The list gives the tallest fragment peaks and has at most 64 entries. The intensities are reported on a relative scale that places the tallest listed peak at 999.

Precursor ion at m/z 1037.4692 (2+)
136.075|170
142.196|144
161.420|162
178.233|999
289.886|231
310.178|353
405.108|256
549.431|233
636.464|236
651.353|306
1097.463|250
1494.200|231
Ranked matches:
* DEC[Carbamidomethyl]LHLAEEYYPMIYK: 90%
PTMs: carbamidomethylation on C3 | Theoretical neutral mass: 2072.9224 Da | Backbone bonds with an ion: 4 of 15 | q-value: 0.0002 | Protein: Pulmonary surfactant-associated protein B (LOC113497828, A0A7E5VYH6) | Precursor neutral mass: 2072.924 Da | Order taken from the database: D1-C3, L4-E9, P12-I14, Y15-K16
Fragment annotation: 136.075 -> imm. Y | 310.178 -> y2 | 405.108 -> b3 | 651.353 -> y5 | 1097.463 -> b9

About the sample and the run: Species in the dataset: Spodoptera frugiperda and Trichoplusia ni. Recorded for this sample: strain: High Five; material: cells; extract: tryptic peptides, high pH reversed-phase prefractionated; method: MaxQuant Andromeda peak list, HCD FTMS. Proteins were digested with trypsin. Charge deconvolution was applied to those fragments whose charge was readable.